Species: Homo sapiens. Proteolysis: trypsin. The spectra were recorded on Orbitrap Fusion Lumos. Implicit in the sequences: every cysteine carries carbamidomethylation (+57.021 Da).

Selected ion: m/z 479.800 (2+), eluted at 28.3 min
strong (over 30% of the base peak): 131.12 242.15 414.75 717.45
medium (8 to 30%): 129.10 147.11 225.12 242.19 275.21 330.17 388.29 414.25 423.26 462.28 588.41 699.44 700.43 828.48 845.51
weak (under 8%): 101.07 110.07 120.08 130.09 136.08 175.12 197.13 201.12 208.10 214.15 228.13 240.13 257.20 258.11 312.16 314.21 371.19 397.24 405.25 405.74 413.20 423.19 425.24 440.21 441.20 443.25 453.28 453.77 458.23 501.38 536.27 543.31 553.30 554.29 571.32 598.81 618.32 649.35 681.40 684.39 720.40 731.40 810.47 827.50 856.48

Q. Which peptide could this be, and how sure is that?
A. LQESLLKK - 99%

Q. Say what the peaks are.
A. 101.07 imm. Q, 129.10 y(1)-H2O+, 130.09 y(1)-NH3+, 147.11 y(1)+, 201.12 int. SL, 214.15 a(2)+, 225.12 b(2)-NH3+, 242.15 b(2)+, 242.19 int. LK, 257.20 y(2)-H2O+, 258.11 int. QE, 275.21 y(2)+, 312.16 int. ESL-H2O, 314.21 int. SLL, 330.17 int. ESL, 371.19 b(3)+, 388.29 y(3)+, 414.25 y(7)-H2O++, 414.75 y(7)-NH3++, 423.26 y(7)++, 440.21 b(4)-H2O+, 441.20 b(4)-NH3+, 443.25 int. ESLL, 458.23 b(4)+, 501.38 y(4)+, 553.30 b(5)-H2O+, 588.41 y(5)+, 684.39 b(6)+, 699.44 y(6)-H2O+, 700.43 y(6)-NH3+, 717.45 y(6)+, 827.50 y(7)-H2O+, 828.48 y(7)-NH3+, 845.51 y(7)+

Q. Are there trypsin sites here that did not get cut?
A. The peptide has 1, after K7.